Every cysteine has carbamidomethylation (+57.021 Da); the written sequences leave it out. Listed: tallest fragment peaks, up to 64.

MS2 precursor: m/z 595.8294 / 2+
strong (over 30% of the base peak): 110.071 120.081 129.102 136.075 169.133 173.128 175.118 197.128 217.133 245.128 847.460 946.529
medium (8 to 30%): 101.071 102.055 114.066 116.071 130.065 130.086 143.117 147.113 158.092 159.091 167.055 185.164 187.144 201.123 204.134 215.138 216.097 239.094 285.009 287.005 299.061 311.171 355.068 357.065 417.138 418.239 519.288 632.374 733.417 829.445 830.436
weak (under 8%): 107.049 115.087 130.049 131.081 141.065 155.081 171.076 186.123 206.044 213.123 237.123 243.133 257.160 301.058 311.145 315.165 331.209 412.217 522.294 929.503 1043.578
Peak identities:
imm F: 120.081
y1-NH3: 158.092
internal-PV-CO: 169.133
y1: 175.118
internal-TL-CO: 187.144
internal-PV: 197.128
internal-TL: 215.138
internal-NT: 216.097
a2: 217.133
b2: 245.128
y2-NH3: 257.160
internal-PVN: 311.171
internal-VNT: 315.165
y3: 331.209
internal-PVNT: 412.217
y4: 418.239
y5: 519.288
y10²⁺: 522.294
y6: 632.374
y7: 733.417
y8-H2O: 829.445
y8-NH3: 830.436
y8: 847.460
y9-NH3: 929.503
y9: 946.529
y10: 1043.578
Leading candidate: FPVNTLTSGVR (confidence 99%)
PTMs: none
Formula: C53H87N15O16
Theoretical neutral mass: 1189.6455 Da
Cleavages seen: 9 of 10
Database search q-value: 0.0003
From protein: Interleukin-4 receptor subunit alpha (Il4r, Q63257)
Position in protein: 186-196
Organism: Rattus norvegicus
Residues the ladder does not order: G9-V10

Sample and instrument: Sample source (organism): Rattus norvegicus. Recorded for this sample: method: nanoLC-MS/MS, data-dependent acquisition, label-free. Proteins were digested with trypsin.